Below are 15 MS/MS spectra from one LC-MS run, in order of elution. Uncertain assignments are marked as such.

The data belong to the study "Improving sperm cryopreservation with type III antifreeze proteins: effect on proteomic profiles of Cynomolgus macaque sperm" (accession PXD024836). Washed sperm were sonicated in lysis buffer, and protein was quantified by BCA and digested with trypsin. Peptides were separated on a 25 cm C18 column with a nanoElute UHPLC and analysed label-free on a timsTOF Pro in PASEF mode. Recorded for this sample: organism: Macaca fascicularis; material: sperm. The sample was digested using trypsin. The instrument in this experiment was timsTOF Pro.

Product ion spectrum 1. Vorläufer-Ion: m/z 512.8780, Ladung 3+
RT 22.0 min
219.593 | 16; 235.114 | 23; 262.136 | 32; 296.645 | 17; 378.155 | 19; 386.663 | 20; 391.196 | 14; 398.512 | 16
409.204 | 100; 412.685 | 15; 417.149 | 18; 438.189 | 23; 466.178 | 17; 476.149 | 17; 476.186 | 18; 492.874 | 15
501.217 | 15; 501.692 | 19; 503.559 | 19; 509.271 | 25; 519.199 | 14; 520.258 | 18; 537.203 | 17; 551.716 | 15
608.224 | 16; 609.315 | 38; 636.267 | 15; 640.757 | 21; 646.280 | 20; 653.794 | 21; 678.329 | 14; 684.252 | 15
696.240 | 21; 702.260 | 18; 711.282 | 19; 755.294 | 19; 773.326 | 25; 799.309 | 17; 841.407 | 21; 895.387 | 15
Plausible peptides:
#1 DDPHAC(+57.02)YS(-18.01)TVFDK: 80%
#2 DDPHAC(+57.02)YST(-18.01)VFDK: 10%
Neutral mass: 1535.612 Da
Peaks accounted for (top candidate): 409.204 y(3); 609.315 y(5); 262.136 y(2); 696.240 b(6); 653.794 y(11)++; 841.407 y(7); 296.645 y(5)-NH3++; 466.178 internal PHAC(+57.02); 412.685 y(7)-NH3++; 501.217 y(8)++; 678.329 y(6); 391.196 y(3)-H2O

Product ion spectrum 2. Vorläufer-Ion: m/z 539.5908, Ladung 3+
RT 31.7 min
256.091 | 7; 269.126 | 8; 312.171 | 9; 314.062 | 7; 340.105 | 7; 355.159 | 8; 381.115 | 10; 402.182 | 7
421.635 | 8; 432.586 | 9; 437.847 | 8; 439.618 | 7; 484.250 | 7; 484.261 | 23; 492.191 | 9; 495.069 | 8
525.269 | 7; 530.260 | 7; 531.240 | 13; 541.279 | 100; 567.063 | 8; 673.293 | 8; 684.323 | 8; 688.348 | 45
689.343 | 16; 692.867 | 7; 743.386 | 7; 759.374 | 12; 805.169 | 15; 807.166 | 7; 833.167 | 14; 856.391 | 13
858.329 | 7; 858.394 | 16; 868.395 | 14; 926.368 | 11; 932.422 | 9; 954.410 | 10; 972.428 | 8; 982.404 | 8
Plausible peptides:
#1 LGDVYVND(-18.01)AFGTAHR: 35%
#2 something unlisted: 65%
Neutral mass: 1615.751 Da
Peaks accounted for: 541.279 y(5); 688.348 y(6); 484.261 y(4); 858.394 b(8); 856.391 y(8); 759.374 y(7); 312.171 y(2); 530.260 b(5)-H2O

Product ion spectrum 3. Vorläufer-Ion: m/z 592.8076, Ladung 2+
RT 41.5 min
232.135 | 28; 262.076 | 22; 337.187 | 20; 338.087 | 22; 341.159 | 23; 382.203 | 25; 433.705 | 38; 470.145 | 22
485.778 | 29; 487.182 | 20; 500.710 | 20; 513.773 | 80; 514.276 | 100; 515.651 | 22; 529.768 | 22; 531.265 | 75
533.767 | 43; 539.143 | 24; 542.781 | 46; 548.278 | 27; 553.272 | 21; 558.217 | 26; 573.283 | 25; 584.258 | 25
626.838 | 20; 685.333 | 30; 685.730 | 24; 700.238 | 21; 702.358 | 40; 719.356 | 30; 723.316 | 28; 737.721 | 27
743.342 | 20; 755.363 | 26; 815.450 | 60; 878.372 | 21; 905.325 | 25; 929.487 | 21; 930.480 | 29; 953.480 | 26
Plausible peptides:
#1 TGPNLH(+15.99)GLFGR: 65%
#2 something unlisted: 35%
Neutral mass: 1183.601 Da
Peaks accounted for: 514.276 y(9)++ M+1; 513.773 y(9)++; 815.450 y(7); 533.767 y(10)-NH3++; 702.358 y(6); 685.333 y(6)-NH3; 232.135 y(2); 953.480 b(9); 382.203 internal GPNL; 929.487 y(8)

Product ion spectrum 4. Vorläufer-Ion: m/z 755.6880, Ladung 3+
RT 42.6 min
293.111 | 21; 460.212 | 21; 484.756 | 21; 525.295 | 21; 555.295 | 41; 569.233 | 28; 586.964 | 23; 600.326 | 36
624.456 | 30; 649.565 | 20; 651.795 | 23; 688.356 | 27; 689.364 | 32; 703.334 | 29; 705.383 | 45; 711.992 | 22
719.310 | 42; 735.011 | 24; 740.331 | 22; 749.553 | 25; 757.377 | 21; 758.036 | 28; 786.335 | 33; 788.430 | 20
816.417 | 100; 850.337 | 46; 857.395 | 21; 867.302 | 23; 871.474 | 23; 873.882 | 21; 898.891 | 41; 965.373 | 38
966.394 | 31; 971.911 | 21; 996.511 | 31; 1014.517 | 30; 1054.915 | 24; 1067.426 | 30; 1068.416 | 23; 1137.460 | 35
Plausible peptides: unidentified
Neutral mass: 2264.042 Da

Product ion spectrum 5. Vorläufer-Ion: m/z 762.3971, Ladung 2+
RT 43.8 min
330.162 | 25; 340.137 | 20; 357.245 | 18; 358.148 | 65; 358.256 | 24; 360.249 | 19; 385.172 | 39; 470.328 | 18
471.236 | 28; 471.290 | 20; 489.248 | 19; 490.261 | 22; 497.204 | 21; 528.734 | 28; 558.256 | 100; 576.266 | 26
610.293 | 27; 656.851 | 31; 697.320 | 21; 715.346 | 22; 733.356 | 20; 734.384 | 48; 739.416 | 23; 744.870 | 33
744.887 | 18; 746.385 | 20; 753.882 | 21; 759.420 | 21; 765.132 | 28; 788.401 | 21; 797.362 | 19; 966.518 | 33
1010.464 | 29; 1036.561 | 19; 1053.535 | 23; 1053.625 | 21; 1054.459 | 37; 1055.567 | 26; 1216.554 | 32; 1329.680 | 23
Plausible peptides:
#1 GHYISPFHDIPLK: 60%
#2 something unlisted: 40%
Neutral mass: 1522.780 Da
Peaks accounted for: 558.256 b(5); 358.148 b(3); 1054.459 b(9); 966.518 y(8); 656.851 y(11)-NH3++; 471.236 b(4); 610.293 internal PFHDI; 1329.680 y(11); 753.882 p-NH3++; 340.137 b(3)-H2O; 357.245 y(3); 470.328 y(4)

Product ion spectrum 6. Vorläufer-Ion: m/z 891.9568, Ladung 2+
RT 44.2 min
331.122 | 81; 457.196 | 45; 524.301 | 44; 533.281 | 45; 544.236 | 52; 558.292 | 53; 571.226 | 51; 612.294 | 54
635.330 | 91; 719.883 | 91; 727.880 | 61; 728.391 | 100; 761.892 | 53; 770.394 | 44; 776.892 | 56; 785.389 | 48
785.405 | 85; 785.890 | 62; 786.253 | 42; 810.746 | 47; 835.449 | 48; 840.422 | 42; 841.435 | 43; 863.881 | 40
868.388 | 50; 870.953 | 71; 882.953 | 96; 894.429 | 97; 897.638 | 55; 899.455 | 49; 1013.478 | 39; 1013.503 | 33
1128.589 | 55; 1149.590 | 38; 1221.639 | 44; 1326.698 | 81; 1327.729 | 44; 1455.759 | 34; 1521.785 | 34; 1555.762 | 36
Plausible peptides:
#1 NVNQ(+0.98)SLLELHTLASDK: 95%
Theoretical neutral mass: 1781.9159 Da; Backbone bonds with an ion: 8 of 15; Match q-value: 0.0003; Neutral mass: 1781.899 Da
Peaks accounted for: 728.391 y(13)++; 882.953 p-H2O++; 719.883 y(13)-NH3++; 785.405 y(14)++; 331.122 internal NQ(+0.98)S; 776.892 y(14)-NH3++; 544.236 b(5); 899.455 b(8); 457.196 b(4); 770.394 b(7); 1149.590 b(10); 1455.759 y(13); 1521.785 b(14)

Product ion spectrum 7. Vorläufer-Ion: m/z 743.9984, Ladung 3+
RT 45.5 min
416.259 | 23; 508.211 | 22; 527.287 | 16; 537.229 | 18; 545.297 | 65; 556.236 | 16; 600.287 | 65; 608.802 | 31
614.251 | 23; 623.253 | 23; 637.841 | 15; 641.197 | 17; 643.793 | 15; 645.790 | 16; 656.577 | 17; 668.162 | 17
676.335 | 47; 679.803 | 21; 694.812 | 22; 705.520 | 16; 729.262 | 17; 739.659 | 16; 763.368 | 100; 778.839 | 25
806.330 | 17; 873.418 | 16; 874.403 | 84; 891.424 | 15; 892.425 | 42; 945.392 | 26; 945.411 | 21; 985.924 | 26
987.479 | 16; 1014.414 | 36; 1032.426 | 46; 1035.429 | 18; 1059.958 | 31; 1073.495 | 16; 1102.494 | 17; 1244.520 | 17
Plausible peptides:
#1 IFC(+57.02)C(+57.02)HGGLS(-18.01)PDLQSMEQIR: 20%
#2 IFC(+57.02)C(+57.02)HGGLSPD(-18.01)LQSMEQIR: 20%
#3 something unlisted: 60%
Neutral mass: 2228.973 Da
Peaks accounted for (top candidate): 763.368 y(6); 874.403 y(7)-NH3; 545.297 y(4); 600.287 y(10)-NH3++; 676.335 y(5); 1014.414 b(9); 608.802 y(10)++; 945.392 b(8); 416.259 y(3); 527.287 y(4)-H2O; 987.479 y(8)-NH3; 873.418 y(7)-H2O; 556.236 b(10)++; 891.424 y(7)

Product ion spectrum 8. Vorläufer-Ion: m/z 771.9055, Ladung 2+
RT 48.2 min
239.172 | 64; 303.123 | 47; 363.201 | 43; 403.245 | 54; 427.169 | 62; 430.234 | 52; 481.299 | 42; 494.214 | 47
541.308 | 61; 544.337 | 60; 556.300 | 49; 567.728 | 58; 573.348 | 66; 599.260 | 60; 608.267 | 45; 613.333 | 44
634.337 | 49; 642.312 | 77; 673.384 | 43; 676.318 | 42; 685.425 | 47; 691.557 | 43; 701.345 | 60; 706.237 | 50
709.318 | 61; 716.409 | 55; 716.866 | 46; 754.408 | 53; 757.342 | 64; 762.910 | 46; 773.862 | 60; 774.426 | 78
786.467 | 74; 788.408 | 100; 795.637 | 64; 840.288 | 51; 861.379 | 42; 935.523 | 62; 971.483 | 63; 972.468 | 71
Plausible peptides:
#1 LYT(-18.01)LVLTDPDAPSR: 35%
#2 something unlisted: 65%
Neutral mass: 1541.796 Da
Peaks accounted for: 642.312 y(6); 786.467 b(7); 757.342 y(7); 971.483 y(9); 430.234 y(4); 685.425 b(6); 762.910 p-H2O++

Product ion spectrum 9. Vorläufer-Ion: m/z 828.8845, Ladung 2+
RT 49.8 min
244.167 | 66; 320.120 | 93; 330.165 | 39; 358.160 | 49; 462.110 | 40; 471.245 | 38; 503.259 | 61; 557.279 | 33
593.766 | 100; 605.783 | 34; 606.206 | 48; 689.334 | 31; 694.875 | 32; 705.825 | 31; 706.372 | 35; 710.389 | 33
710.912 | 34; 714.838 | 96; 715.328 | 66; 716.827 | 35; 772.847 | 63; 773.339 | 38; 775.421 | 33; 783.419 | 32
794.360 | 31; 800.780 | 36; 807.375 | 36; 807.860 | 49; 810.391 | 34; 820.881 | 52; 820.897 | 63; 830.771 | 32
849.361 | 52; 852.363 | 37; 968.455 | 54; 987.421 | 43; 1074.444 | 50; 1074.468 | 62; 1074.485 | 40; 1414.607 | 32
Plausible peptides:
#1 IDEILSHC(+57.02)WMQPK: 99%
Theoretical neutral mass: 1655.7800 Da; Backbone bonds with an ion: 7 of 12; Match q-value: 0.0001; Neutral mass: 1655.754 Da; Termini: one end was not made by the enzyme
Peaks accounted for: 714.838 y(11)++; 244.167 y(2); 503.259 y(4); 968.455 b(8); 849.361 y(6); 358.160 b(3); 330.165 a(3); 471.245 b(4); 705.825 y(11)-H2O++; 689.334 y(5)

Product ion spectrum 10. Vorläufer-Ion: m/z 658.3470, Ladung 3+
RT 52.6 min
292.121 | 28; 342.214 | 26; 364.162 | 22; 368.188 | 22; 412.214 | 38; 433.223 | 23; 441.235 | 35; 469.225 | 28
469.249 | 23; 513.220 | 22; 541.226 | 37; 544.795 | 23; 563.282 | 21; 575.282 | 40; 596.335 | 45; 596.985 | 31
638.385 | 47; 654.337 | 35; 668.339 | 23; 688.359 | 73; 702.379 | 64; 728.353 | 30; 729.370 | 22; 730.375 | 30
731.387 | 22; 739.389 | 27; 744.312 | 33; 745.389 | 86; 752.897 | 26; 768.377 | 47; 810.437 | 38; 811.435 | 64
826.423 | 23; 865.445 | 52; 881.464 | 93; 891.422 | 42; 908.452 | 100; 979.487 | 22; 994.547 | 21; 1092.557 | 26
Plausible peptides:
#1 IINEPTAAAIAYGLDK(+43.01)GGR: 40%
#2 something unlisted: 60%
Neutral mass: 1972.019 Da
Peaks accounted for: 908.452 y(8); 881.464 b(9); 745.389 y(7); 688.359 y(6); 891.422 y(8)-NH3; 575.282 y(5); 810.437 b(8); 412.214 internal PTAAA; 739.389 b(7); 979.487 y(9); 994.547 b(10)

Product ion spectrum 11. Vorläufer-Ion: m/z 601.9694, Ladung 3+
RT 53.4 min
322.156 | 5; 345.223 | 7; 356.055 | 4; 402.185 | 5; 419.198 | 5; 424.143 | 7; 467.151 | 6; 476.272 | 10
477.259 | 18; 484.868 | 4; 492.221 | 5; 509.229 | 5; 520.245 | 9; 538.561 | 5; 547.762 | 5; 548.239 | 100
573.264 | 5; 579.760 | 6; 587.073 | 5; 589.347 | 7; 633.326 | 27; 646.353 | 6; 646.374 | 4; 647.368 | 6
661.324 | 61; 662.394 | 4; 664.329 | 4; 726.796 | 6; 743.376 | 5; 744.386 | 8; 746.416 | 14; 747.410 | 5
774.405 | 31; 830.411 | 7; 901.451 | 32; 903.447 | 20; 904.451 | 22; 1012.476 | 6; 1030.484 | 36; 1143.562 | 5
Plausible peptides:
#1 RFDEILEASD(-18.01)GIMVAR: 75%
#2 RFDEILEAS(-18.01)DGIMVAR: 15%
Neutral mass: 1802.886 Da
Peaks accounted for (top candidate): 548.239 b(4); 661.324 b(5); 1030.484 y(10); 901.451 y(9); 774.405 b(6); 633.326 a(5); 904.451 b(7) M+1; 903.447 b(7); 746.416 a(6); 476.272 y(4); 520.245 a(4); 345.223 y(3); 830.411 y(8); 589.347 y(5); 579.760 b(10)++; 1012.476 y(10)-H2O; 322.156 b(5)-H2O++; 1143.562 y(11); 743.376 y(7); 419.198 b(3); 646.374 y(6)

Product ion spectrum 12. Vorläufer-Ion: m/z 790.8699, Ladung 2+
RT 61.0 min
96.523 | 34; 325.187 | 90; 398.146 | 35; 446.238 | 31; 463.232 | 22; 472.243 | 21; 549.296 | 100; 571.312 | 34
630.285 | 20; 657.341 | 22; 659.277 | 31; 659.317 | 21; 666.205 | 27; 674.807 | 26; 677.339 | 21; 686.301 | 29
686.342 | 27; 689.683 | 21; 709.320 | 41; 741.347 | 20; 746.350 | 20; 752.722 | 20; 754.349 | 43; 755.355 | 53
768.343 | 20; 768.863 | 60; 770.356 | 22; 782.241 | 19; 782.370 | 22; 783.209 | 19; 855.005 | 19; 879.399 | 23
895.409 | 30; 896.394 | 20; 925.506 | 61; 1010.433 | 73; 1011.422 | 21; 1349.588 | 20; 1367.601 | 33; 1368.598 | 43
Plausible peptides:
#1 T(-18.01)IQFVDWC(+57.02)PTGFK: 40%
#2 something unlisted: 60%
Neutral mass: 1579.725 Da
Peaks accounted for: 549.296 y(5); 325.187 b(3); 1010.433 y(8); 1368.598 y(11)-NH3 M+1; 709.320 y(6); 571.312 b(5); 1367.601 y(11)-NH3; 895.409 y(7); 686.342 b(6); 782.370 p-NH3++; 472.243 b(4)

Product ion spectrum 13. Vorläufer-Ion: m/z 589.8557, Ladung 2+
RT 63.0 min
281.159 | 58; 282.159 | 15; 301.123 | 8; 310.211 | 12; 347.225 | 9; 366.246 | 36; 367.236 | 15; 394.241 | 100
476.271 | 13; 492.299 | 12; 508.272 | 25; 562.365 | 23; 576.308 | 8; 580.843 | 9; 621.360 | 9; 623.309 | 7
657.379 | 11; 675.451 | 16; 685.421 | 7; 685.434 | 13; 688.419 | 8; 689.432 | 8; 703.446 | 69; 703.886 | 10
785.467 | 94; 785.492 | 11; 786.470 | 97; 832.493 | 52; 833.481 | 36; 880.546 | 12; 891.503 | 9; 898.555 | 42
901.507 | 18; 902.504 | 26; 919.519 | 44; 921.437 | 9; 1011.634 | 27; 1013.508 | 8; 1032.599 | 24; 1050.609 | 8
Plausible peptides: unknown
Neutral mass: 1177.697 Da

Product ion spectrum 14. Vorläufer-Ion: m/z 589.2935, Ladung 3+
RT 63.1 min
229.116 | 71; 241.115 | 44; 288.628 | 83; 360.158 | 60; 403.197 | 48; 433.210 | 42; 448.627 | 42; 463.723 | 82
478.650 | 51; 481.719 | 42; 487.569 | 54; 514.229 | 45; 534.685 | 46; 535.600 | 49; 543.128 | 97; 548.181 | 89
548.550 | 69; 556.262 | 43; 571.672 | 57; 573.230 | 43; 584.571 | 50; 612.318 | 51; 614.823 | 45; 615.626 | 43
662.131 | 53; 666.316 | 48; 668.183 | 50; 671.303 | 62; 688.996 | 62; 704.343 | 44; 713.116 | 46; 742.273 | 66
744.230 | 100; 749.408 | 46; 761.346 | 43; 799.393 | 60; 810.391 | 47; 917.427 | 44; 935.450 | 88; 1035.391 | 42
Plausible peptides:
#1 VEGLMTTVHSYTATQK: 35%
#2 something unlisted: 65%
Neutral mass: 1764.859 Da
Peaks accounted for: 935.450 y(8); 229.116 b(2); 810.391 b(15)++

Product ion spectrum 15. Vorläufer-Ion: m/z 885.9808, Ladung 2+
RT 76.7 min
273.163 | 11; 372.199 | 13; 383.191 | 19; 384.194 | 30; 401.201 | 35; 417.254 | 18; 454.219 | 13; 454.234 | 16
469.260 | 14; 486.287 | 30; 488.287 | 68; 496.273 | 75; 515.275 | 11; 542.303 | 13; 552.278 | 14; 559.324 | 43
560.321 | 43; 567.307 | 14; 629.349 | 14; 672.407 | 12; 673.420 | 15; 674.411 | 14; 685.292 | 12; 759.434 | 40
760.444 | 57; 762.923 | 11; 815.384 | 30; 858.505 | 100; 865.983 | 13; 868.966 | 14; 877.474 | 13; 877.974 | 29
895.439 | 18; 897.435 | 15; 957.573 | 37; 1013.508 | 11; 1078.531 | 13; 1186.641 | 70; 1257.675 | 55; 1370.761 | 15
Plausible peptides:
#1 GLETIANDVVSLAAK(+43.01)AR: 90%
Theoretical neutral mass: 1769.9636 Da; Backbone bonds with an ion: 10 of 16; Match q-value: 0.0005; Neutral mass: 1769.947 Da
Peaks accounted for: 858.505 y(8); 496.273 b(5)-H2O; 1186.641 y(11); 488.287 y(4); 1257.675 y(12); 559.324 y(5); 759.434 y(7); 957.573 y(9); 401.201 b(4); 383.191 b(4)-H2O; 895.439 b(9)-H2O; 417.254 y(3); 1370.761 y(13); 567.307 b(6)-H2O; 542.303 y(5)-NH3; 672.407 y(6)